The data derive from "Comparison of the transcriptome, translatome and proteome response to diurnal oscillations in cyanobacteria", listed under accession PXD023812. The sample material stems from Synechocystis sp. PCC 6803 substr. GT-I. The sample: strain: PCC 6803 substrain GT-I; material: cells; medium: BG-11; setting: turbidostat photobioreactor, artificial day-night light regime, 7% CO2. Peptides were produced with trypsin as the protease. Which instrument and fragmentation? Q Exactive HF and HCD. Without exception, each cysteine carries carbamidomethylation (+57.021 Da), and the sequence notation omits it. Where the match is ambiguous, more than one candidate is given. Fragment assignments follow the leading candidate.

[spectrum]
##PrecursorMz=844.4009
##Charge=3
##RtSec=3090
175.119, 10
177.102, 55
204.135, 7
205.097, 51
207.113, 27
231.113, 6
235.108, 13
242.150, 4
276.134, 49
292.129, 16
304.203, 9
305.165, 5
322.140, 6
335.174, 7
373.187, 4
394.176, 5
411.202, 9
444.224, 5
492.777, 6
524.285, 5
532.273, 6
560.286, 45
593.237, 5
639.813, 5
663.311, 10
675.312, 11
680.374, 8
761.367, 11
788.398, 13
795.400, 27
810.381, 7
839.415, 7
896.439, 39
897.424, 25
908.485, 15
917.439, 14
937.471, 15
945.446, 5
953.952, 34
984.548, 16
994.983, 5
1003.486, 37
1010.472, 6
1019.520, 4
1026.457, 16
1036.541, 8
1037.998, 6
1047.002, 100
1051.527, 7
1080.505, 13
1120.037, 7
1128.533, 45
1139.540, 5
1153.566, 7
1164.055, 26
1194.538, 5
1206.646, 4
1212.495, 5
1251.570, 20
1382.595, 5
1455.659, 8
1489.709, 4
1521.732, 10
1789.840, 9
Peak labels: 175.119 y1 +R, 532.273 y4 +IDE, 663.311 y5 +M, 810.381 y6 +F, 1026.457 y8 +ES, 1139.540 y9 +L, 1521.732 y13, 761.367 y13(2+), 839.415 y14(2+) +R, 896.439 y15(2+) +N, 953.952 y16(2+) +D, 1003.486 y17(2+) +V, 1047.002 y18(2+) +S, 1128.533 y19(2+) +Y, 1164.055 y20(2+) +A, 205.097 b2 +GF, 276.134 b3 +A, 1010.472 b9, 945.446 y16-NH3(2+), 1037.998 y18-H2O(2+), 177.102 a2, 207.113 internal-AY-CO, 235.108 internal-AY, 322.140 internal-AYS
Call: GFAYSVDNRPPSTLESFMIDER
Estimated probability: 99%
Modified residues: none; Error: +0.4 ppm; Matched intensity: 59%; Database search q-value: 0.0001; Source protein: Sll0272 protein (sll0272, P74394); Position in protein: 112-133; Organism: Synechocystis sp.